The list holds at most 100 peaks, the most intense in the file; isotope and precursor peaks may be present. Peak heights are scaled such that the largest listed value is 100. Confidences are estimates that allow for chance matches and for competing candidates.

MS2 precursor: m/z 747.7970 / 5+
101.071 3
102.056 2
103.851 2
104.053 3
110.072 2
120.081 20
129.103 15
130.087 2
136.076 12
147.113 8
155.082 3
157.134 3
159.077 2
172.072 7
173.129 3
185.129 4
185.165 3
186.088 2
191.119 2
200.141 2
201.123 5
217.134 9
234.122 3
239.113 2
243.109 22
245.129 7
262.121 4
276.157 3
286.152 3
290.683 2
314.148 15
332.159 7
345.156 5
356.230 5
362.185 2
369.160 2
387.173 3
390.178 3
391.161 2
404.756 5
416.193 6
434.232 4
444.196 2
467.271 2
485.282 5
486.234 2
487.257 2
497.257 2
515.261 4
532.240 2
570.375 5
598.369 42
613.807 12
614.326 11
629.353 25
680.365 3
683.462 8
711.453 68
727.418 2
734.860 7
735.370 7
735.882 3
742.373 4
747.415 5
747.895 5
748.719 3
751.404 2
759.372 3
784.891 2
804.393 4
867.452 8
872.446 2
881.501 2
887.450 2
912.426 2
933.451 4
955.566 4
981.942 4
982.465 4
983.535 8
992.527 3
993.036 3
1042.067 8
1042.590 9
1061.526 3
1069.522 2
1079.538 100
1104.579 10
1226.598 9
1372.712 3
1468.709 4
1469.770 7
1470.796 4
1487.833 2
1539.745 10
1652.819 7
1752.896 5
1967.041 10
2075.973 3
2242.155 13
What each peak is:
y1 +K	147.113
y2 +E	276.157
y5 +PE[Methyl]I	629.353
y7 +TH	867.452
y7^2	434.232
y8 +D	982.465
y9 +P	1079.538
y10 +F	1226.598
y10^2	613.807
y13 +GNA	1468.709
y13^2	734.860
y14 +A	1539.745
y15 +I	1652.819
y20^2	1069.522
b4	485.282
b5 +I	598.369
b6 +L	711.453
b6^2	356.230
b7^2 +P	404.756
b8 +F	955.566
b9 +S	1042.590
b18^2	992.527
b19^2 +V	1042.067
y1-18	129.103
y1-17	130.087
y4-17	515.261
y9-18	1061.526
b4-18	467.271
b5-18^2	290.683
b18-17	1967.041
b18-18^2	983.535
a5	570.375
PG internal	155.082
IA-28 internal	157.134
SA internal	159.077
GN internal	172.072
TV-28 internal	173.129
IA internal	185.129
NA internal	186.088
TV internal	201.123
PF-28 internal	217.134
TH internal	239.113
AGN internal	243.109
PF internal	245.129
AGNA internal	314.148
PFS internal	332.159
PGMT internal	387.173
GNAF internal	390.178
PFSAE internal	532.240
imm(E)	102.056
imm(M)	104.053
imm(H)	110.072
imm(F)	120.081
b18^2 iso1	993.036
Assignment: RNITILPFSAENIKPGMTVIAGNAFPDTHPE[Methyl]IEK (high, 85%)
Modified residues: methylation on E31; Formula: C168H268N44O50S; Mass error: -0.4 ppm; Matched intensity: 74%; Protein match: UDP-N-acetylmuramate--L-alanine ligase (murC, P40778); Residues: 46-79; Species: Bacillus subtilis; Precursor neutral mass: 3733.949 Da; Order not shown by the fragments: R1-T4, A10-K14, P15-T18, G22-A24, T28-H29, P30-I32

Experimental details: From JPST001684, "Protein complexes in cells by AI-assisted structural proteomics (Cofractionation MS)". The biological material was derived from Bacillus subtilis subsp. subtilis str. 168. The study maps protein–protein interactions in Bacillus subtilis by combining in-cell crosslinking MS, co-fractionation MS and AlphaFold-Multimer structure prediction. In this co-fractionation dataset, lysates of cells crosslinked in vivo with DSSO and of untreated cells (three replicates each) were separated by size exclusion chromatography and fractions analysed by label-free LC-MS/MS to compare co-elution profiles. Sample conditions: strain: 168. Enzyme: trypsin. The spectra were recorded on Q Exactive.